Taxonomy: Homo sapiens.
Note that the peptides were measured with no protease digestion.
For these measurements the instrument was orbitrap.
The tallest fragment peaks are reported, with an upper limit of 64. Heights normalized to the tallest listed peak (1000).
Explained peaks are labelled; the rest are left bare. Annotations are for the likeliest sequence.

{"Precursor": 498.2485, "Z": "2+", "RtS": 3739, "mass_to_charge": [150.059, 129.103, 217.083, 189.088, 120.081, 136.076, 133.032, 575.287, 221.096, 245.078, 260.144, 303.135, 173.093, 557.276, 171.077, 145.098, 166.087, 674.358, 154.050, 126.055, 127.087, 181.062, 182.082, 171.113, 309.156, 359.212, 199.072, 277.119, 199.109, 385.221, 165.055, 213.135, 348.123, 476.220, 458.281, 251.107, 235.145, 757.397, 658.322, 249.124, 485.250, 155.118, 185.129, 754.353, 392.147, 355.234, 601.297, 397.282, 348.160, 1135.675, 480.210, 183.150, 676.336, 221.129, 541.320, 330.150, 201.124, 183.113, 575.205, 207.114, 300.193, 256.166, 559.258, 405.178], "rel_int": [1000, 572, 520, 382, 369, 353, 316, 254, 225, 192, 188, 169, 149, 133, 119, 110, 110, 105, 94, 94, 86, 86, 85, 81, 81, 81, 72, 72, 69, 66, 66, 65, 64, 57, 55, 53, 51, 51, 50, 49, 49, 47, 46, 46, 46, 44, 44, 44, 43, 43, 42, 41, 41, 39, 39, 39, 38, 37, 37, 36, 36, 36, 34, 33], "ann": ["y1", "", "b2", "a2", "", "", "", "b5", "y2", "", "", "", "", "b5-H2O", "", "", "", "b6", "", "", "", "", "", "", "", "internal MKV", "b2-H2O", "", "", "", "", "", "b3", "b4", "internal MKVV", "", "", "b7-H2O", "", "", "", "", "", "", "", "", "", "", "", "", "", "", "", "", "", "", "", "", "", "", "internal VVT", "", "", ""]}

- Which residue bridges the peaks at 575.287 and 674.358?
  The interval measures 99.071 and matches valine (V), residue mass 99.068.

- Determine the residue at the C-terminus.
  Residue: methionine (M).

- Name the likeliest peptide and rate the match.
  1. SEMKVVTAM [confident, 99%]

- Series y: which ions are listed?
  y1 and y2.